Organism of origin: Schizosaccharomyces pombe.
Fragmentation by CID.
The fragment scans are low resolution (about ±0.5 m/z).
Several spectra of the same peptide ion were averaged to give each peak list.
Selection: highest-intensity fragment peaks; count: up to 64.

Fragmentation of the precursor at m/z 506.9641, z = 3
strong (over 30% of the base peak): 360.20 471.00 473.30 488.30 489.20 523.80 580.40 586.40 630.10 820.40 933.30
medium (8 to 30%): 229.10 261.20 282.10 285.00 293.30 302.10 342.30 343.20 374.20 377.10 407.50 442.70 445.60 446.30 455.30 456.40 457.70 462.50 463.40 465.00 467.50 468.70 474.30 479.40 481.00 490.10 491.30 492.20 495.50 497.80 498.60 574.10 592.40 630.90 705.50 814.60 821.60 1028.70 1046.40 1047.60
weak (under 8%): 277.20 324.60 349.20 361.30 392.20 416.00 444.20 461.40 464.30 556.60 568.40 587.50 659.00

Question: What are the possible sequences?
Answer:
1. YIDSIIDLLIVNK (confident)

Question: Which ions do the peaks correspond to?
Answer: y4 = 473.30, y3 = 360.20, b10^2 = 580.40, b8 = 933.30, b9^2 = 523.80, b7 = 820.40, y5 = 586.40, b11^2 = 630.10, b8^2 = 467.50, b9 = 1046.40, b9 isotope = 1047.60, b6 = 705.50, y7 = 814.60, b5 = 592.40, y4-H2O or y8-H2O^2 = 455.30, y4 isotope = 474.30, y2 = 261.20, b4 = 479.40, b3-H2O = 374.20, b7 isotope = 821.60, b3 = 392.20, b2 = 277.20, y5-H2O = 568.40, y5 isotope = 587.50, y3 isotope = 361.30